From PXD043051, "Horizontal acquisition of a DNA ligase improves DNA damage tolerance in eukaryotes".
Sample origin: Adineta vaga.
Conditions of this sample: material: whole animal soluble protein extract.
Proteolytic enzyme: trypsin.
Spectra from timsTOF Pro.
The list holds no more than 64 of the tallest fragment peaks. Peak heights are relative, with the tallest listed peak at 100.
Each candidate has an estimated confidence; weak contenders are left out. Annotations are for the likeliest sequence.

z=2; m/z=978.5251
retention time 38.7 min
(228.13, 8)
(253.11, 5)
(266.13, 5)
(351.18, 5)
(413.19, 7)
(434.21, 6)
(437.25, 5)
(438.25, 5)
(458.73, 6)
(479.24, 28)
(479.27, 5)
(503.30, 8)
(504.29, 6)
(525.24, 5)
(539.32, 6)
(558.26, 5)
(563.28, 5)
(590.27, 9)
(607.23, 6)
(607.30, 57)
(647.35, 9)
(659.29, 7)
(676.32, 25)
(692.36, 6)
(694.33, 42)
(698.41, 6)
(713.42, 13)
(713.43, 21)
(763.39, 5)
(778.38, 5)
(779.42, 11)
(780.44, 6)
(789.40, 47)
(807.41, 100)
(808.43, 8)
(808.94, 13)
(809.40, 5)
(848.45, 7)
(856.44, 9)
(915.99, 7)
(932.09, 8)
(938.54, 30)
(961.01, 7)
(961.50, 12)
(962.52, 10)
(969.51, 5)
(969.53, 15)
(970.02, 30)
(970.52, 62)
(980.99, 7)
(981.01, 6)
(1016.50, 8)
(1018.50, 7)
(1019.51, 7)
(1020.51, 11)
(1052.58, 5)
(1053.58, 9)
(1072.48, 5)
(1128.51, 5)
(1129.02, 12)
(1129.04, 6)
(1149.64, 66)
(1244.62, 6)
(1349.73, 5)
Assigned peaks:
ion	m/z
y4	503.30
y6	713.43
y8	938.54
y9	1052.58
y10	1149.64
b3	228.13
b5	479.24
b6	607.30
b7	694.33
b8	807.41
b10	1018.50
y15-NH3++	856.44
b6-NH3	590.27
b7-H2O	676.32
b8-H2O	789.40
a8	779.42
prec-H2O++	969.53
prec-NH3++	970.02
int HQ	266.13
int VNH	351.18
int PISQL	539.32
prec-NH3++ isotope	970.52
What it could be:
1. GAVNHQSIPNPQPISQLR (prob. 99%)
Modifications: none | Elemental formula: C84H138N28O26 | Explained intensity: 67%